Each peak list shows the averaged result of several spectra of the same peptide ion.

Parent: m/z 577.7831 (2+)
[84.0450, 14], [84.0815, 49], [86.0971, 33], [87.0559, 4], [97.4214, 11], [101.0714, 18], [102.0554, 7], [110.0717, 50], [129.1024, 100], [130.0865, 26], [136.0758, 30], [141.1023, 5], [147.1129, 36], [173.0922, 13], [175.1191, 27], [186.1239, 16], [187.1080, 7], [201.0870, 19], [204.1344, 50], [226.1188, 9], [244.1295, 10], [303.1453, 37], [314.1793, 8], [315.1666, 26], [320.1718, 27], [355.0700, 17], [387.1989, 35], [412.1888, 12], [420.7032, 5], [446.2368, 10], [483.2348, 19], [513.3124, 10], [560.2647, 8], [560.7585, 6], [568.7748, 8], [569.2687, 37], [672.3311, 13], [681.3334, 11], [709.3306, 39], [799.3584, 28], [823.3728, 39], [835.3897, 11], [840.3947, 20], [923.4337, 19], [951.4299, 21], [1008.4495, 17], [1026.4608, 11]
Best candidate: YRYPENQGK, probability 99%
Explained intensity: 69% | Bonds covered: 6 of 8 | Protein match: Phosphoethanolamine transferase EptC (eptC, P0CB39) | Residues: 398-406 | Stretches of unproven order: Y1-R2, P4-E5
Peak assignments:
[84.0450, 14] = imm E-H2O, [84.0815, 49] = imm K-NH3, [86.0971, 33] = ?, [87.0559, 4] = imm N, [97.4214, 11] = ?, [101.0714, 18] = imm Q, [102.0554, 7] = imm E, [110.0717, 50] = ?, [129.1024, 100] = y1-H2O, [130.0865, 26] = y1-NH3, [136.0758, 30] = imm Y, [141.1023, 5] = ?, [147.1129, 36] = y1, [173.0922, 13] = ?, [175.1191, 27] = ?, [186.1239, 16] = y2-H2O, [187.1080, 7] = y2-NH3, [201.0870, 19] = ?, [204.1344, 50] = y2, [226.1188, 9] = ?, [244.1295, 10] = ?, [303.1453, 37] = b2-NH3, [314.1793, 8] = y3-H2O, [315.1666, 26] = y3-NH3, [320.1718, 27] = b2, [355.0700, 17] = ?, [387.1989, 35] = ?, [412.1888, 12] = b6 2+, [420.7032, 5] = ?, [446.2368, 10] = y4, [483.2348, 19] = b3, [513.3124, 10] = ?, [560.2647, 8] = ?, [560.7585, 6] = ?, [568.7748, 8] = parent-H2O 2+, [569.2687, 37] = parent-NH3 2+, [672.3311, 13] = y6, [681.3334, 11] = a5, [709.3306, 39] = b5, [799.3584, 28] = ?, [823.3728, 39] = b6, [835.3897, 11] = y7, [840.3947, 20] = ?, [923.4337, 19] = a7, [951.4299, 21] = b7, [1008.4495, 17] = b8, [1026.4608, 11] = ?

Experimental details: The sample analysed here came from Escherichia coli. Note that fragmentation was by HCD.